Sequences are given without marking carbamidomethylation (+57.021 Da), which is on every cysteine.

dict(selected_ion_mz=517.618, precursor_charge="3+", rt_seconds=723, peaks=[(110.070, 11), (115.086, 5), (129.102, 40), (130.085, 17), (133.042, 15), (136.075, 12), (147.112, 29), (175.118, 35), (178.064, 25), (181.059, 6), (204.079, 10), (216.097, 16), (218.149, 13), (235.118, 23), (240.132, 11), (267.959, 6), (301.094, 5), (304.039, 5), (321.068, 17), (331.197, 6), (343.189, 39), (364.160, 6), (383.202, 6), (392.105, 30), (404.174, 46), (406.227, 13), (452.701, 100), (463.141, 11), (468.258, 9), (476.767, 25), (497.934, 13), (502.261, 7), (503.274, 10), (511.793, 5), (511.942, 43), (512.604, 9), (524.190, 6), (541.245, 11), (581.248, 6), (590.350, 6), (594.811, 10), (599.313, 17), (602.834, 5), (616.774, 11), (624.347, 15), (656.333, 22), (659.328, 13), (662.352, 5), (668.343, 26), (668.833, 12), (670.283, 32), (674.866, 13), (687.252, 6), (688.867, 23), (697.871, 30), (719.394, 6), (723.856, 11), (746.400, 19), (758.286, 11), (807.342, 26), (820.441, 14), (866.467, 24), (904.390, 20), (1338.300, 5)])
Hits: {"RAATERPLGPPTER": "99%"}
PTMs: none | Formula: C65H111N23O21 | Calculated mass: 1549.8325 Da | Intensity explained: 32% | From protein: Nidogen-1 (NID1, P14543) | Species: Homo sapiens | Measured neutral mass: 1549.832 Da | Residues whose order the peaks leave open: A3-E5, P7-L8, P11-T12
Labelled peaks:
175.118	y1 +R
502.261	y4 +PTE
599.313	y5 +P
656.333	y6 +G
866.467	y8 +PL
511.793	y9++ +R
662.352	y12++ +ATE
697.871	y13++ +A
343.189	b6++
476.767	b9++ +PLG
624.347	b12++ +PPT
688.867	b13++ +E
503.274	y9-NH3++
383.202	b4-NH3
668.343	b6-NH3
468.258	b9-NH3++
511.942	parent-NH3+++
Probable co-eluting peptide: CCAAADPHECYAK (3+, m/z 518.20): y1 147.112, y2 218.149, b2 321.068, b3 392.105, b4 463.141, y4 541.245, y5 670.283, y6 807.342, y7 904.390

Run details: The analysed material came from Homo sapiens. Recorded for this sample: material: urine; time: within 72 hours of birth; extract: MStern Blotting tryptic digest. The peptides come from proteins digested with trypsin. The instrument in this experiment was Q Exactive; ions were fragmented by HCD.